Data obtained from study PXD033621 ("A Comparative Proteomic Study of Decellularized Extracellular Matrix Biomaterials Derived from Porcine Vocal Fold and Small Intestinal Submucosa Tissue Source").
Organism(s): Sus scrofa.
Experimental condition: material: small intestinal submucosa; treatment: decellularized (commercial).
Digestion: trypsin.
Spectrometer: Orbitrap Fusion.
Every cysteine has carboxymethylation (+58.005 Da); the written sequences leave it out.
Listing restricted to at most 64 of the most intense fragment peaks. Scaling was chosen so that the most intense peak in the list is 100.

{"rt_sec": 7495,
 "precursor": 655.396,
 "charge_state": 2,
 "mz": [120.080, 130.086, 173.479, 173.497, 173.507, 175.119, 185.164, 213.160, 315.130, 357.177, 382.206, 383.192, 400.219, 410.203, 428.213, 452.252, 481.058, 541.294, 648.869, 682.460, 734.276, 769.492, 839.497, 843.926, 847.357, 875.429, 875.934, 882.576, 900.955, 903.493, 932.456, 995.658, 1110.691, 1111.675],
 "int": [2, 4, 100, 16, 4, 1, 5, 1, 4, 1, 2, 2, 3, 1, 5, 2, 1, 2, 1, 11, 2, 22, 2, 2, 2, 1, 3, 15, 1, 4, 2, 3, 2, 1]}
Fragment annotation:
175.119  y1 +R
682.460  y6
769.492  y7 +S
882.576  y8 +L
995.658  y9 +L
1110.691  y10 +D
315.130  b4
428.213  b5 +L
541.294  b6 +L
410.203  b5-18
400.219  a5
Plausible peptides:
1. GAADLLSPLALLR [0.99]
Modifications: none
Backbone bonds with an ion: 6 of 12
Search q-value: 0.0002
Measured neutral mass: 1308.777 Da
Order not shown by the fragments: G1-A3, P8-L12